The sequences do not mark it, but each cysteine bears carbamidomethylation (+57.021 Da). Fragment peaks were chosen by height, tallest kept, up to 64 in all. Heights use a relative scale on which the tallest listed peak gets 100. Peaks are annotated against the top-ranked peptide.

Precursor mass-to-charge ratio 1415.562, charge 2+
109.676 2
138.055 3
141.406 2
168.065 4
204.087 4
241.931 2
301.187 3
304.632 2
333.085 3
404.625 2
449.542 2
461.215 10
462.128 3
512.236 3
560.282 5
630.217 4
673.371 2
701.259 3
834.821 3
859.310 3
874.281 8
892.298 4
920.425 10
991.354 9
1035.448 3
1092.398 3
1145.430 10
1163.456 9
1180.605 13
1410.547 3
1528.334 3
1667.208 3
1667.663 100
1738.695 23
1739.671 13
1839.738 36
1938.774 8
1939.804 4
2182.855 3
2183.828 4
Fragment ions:
y14 1667.663
y16 1839.738
y15 1738.695
y4 461.215
y8 920.425
b11-H2O 1145.430
b9 991.354
b11 1163.456
b8-H2O 874.281
y17 1938.774
y5 560.282
b8 892.298
b6-H2O 630.217
y19 2182.855
b3 333.085
y3 301.187
y9 1035.448
b10 1092.398
y12 1410.547
b4 462.128
y6 673.371
Sequences that fit:
* GCDESVDEVTAPCSCQDCSIVCGPK (firm, 99%)
Elemental formula: C109H176N32O46S5
From protein: NPC intracellular cholesterol transporter 1 (NPC1, O15118)
Residues: 226-250
Observed mass: 2829.109 Da
Residues the ladder does not order: G1-D3, S5-V6, D7-E8, P12-C13, S14-Q16, C18-S19, G23-K25

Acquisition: Origin (species): Homo sapiens. Sample conditions: fraction: 06. Cleavage enzyme: trypsin. Tandem mass spectra were obtained by HCD.